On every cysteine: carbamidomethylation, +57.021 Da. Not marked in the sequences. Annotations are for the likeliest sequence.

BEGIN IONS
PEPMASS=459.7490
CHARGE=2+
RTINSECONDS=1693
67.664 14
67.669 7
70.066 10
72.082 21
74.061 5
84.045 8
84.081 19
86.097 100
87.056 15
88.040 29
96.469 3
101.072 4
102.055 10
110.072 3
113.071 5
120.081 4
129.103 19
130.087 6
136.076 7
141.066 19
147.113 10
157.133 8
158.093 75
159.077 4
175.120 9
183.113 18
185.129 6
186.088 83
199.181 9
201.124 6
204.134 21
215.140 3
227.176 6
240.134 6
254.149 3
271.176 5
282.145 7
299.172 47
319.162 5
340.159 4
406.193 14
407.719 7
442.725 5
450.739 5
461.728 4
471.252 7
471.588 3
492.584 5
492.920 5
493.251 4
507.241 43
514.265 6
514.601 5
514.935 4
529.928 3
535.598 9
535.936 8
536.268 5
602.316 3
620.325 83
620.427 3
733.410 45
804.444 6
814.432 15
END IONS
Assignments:
y(1)	147.113
y(2)	204.134
y(3)	319.162
y(4)	406.193
y(5)	507.241
y(6)	620.325
y(7)	733.410
y(8)	804.444
b(2)	186.088
b(3)	299.172
y(1)-H2O	129.103
y(1)-NH3	130.087
y(6)-H2O	602.316
b(3)-NH3	282.145
a(1)	87.056
a(2)	158.093
a(3)	271.176
parent-H2O 2+	450.739
int(AI-CO)	157.133
int(AI)	185.129
int(II-CO)	199.181
int(IT)	215.140
int(II)	227.176
immonium T	74.061
immonium K-NH3	84.081
immonium L/I	86.097
immonium D	88.040
First choice: NAIITSDGK (prob. 99%)
Modified residues: none | Elemental formula: C38H67N11O15 | Monoisotopic mass: 917.4818 Da | Mass error: +1.8 ppm | Explained intensity: 72% | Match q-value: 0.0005 | From protein: Saccharopine dehydrogenase (NAD(+), L-glutamate-forming) (WBGene00106812, A0A8R1UD23) | Protein positions: 476-484

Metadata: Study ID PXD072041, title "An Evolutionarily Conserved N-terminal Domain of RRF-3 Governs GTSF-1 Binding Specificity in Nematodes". Species listed for the study: Caenorhabditis briggsae and Pristionchus pacificus. Enzymatic digestion was performed using trypsin. Peptides were fragmented with HCD and the spectra were recorded on Q Exactive Plus.